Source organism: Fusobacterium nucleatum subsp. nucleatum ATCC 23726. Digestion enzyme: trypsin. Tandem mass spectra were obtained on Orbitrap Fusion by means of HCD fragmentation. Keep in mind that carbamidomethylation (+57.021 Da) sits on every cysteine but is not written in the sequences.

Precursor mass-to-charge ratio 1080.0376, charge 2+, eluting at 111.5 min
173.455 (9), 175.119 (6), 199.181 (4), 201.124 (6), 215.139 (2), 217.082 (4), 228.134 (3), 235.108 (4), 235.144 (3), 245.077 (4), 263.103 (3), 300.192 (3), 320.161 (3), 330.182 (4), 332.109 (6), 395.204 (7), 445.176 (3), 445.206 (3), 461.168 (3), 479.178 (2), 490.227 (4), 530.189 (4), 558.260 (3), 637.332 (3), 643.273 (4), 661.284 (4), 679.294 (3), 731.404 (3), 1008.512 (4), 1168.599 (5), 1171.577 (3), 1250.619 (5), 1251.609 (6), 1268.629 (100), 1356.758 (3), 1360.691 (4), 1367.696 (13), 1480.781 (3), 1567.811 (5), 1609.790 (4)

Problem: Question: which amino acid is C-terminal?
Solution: Arginine, written R.

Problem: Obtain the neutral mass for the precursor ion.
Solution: Take the m/z, subtract 1.00728, multiply what remains by 2, and you get 2158.061 Da.

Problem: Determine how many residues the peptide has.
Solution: 19 amino acid residues.

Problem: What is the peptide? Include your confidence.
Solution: LSEDFSLVPYGSLNLEYGR, 99%

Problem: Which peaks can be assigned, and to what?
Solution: 175.119 = y1, 201.124 = b2, 217.082 = int(SE), 228.134 = int(LN), 235.108 = int(FS), 245.077 = int(ED), 263.103 = int(DF), 300.192 = int(SLV), 332.109 = int(SED), 395.204 = y3, 479.178 = int(SEDF), 637.332 = y5, 661.284 = b6-H2O, 679.294 = b6, 1008.512 = y9, 1171.577 = y10, 1250.619 = y11-H2O, 1251.609 = y11-NH3, 1268.629 = y11, 1367.696 = y12, 1480.781 = y13, 1567.811 = y14